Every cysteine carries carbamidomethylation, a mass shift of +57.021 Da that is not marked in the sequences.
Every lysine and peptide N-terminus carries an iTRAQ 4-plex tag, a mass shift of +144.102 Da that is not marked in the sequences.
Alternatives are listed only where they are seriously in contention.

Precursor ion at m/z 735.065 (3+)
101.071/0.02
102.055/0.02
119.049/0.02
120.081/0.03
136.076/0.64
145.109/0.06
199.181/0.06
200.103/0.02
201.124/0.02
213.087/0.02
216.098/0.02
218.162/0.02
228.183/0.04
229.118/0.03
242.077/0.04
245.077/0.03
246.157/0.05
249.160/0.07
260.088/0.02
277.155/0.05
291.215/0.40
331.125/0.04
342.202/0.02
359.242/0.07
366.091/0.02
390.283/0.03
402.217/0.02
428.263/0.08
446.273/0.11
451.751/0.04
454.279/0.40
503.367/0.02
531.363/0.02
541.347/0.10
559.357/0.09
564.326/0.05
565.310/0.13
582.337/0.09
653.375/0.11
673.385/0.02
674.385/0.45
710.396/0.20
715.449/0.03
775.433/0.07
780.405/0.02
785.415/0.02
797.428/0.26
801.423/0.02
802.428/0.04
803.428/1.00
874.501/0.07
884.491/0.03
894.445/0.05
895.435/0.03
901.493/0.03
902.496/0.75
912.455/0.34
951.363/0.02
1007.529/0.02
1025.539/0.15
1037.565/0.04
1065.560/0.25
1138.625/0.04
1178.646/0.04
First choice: TLSLDEVYLIDSGAQYK, 0.99
Mods: only the fixed ones
Molecular formula: C94[13C]6H159N21[15N]2O32
Calculated mass: 2202.1664 Da
Explained intensity: 94%
Species: Mus musculus
Observed mass: 2202.173 Da
Residues whose order the peaks leave open: none
What each peak is: y1 (291.215), y2 (454.279), y3 (582.337), y4 (653.375), y5 (710.396), y6 (797.428), y7 (912.455), y8 (1025.539), y9 (1138.625), b1 (246.157), b2 (359.242), b3 (446.273), b4 (559.357), b5 (674.385), b6 (803.428), b7 (902.496), b8 (1065.560), b9 (1178.646), y3-H2O (564.326), y3-NH3 (565.310), y6-NH3 (780.405), y7-H2O (894.445), y7-NH3 (895.435), y8-H2O (1007.529), b3-H2O (428.263), b4-H2O (541.347), b6-H2O (785.415), b7-H2O (884.491), a1 (218.162), a4 (531.363), a6 (775.433), a7 (874.501), a8 (1037.565), internal AQ (200.103), internal LS (201.124), internal SGA (216.098), internal LD (229.118), internal DSG-H2O (242.077), internal DE (245.077), internal YL-CO (249.160), internal DSG (260.088), internal YL (277.155), internal DSGA (331.125), internal LID (342.202), immonium Q (101.071), immonium E (102.055), immonium Y (136.076), intact tag (145.109)

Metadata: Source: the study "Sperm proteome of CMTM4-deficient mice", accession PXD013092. The biological source of the sample is Mus musculus. The sample: material: sperm; itraq mix: Cmtm4 knockout and wild type. Protein digestion was performed with trypsin. Note that the instrument was Q Exactive.